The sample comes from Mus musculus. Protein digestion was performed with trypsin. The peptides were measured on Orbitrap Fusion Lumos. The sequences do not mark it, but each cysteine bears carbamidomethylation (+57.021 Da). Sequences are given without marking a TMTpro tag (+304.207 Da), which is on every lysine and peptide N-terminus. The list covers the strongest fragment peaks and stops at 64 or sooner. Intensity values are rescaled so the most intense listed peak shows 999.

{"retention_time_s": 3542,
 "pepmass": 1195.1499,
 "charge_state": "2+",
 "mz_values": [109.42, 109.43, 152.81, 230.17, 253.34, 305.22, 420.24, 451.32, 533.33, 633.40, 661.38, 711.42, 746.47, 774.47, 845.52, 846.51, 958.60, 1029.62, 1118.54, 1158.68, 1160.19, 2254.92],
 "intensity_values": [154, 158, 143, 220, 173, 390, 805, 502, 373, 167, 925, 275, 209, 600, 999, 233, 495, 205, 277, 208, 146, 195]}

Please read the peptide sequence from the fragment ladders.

The 2+ precursor at m/z 1195.1499 corresponds to a neutral mass of 2388.285 Da.

y series, read from the C-terminus, starting from water plus a proton (19.018):
y1 451.32: +432.30 = K(+304.21)
y3 711.42: +260.10 = possibly E + M, or L/I + M(+15.99), or P + Y
y? 1118.54: +407.12 = residues left unassigned
What remains between the final y ion and the whole peptide (MH+)? 1270.75 = residues left unassigned

Take a proton (1.007) as the start and read the b series from the N-terminus:
b1 420.24: +419.23 = D with the terminal +304.21
b2 533.33: +113.09 = L/I
b3 661.38: +128.05 = Q
b4 774.47: +113.09 = L/I
b5 845.52: +71.05 = A
b6 958.60: +113.08 = L/I
b7 1029.62: +71.02 = A
b8 1158.68: +129.06 = E

b 1158.68 plus y 1118.54 differs from the neutral mass plus two protons by 113.08 = L/I

Result: DLQLALAEL[gap 407.12][gap 260.10]K, incomplete where a mass is shown. Read L as L or I.

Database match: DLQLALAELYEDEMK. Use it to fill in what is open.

The gap of 407.12 is YED, calculated 407.133.
The gap of 260.10 is EM, calculated 260.083.
The whole peptide comes to 2388.274 Da, against 2388.285 measured.

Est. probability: 99%
Explained peaks:
- 305.22: intact tag
- 420.24: b1
- 451.32: y1
- 533.33: b2
- 633.40: a3
- 661.38: b3
- 711.42: y3
- 746.47: a4
- 774.47: b4
- 845.52: b5
- 958.60: b6
- 1029.62: b7
- 1118.54: y6
- 1158.68: b8